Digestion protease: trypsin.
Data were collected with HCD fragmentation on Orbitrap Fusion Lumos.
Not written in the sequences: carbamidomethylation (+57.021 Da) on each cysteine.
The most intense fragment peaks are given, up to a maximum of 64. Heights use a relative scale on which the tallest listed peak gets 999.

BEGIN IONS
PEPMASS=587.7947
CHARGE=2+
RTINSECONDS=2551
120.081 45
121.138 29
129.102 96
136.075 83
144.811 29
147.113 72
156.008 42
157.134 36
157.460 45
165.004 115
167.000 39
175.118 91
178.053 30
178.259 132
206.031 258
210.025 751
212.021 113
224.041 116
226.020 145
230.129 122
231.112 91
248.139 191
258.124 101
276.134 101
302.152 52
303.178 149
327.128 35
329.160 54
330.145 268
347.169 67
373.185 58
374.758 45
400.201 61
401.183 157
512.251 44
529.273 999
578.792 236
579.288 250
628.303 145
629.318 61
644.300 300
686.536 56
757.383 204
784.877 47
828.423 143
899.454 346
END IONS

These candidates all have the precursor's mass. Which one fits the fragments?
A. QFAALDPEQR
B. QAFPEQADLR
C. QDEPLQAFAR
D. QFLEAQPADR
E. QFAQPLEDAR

Chosen: A (QFAALDPEQR).

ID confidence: very high
Ions assigned: 120.081 immonium F | 175.118 y1 | 248.139 a2 | 258.124 b2-H2O | 276.134 b2 | 303.178 y2 | 329.160 b3-H2O | 330.145 b3-NH3 | 347.169 b3 | 400.201 b4-H2O | 401.183 b4-NH3 | 512.251 y4-NH3 | 529.273 y4 | 578.792 parent-H2O++ | 579.288 parent-NH3++ | 628.303 b6-H2O | 644.300 y5 | 757.383 y6 | 828.423 y7 | 899.454 y8